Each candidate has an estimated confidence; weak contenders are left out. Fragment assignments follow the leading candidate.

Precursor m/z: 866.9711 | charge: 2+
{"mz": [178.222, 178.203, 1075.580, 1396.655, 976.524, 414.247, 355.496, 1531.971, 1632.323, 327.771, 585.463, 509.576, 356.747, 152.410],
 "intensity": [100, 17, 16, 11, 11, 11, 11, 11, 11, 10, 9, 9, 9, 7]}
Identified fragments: 414.25 y4, 976.52 y9, 1075.58 y10 +V
Call: STGK[GG]GIVEFASKPAAR (low, 60%)
Measured neutral mass: 1731.928 Da

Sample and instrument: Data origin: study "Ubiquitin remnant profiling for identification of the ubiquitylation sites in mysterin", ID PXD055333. The sample derives from Homo sapiens. Sample details: strain: HEK293T; material: cells; genotype: mysterin ATPase mutant (K2426A/K2775A) overexpression; extract: K-ε-GG ubiquitin remnant peptide enrichment. The digesting enzyme was trypsin. Peptides were fragmented with HCD and the spectra were recorded on Orbitrap Fusion Lumos.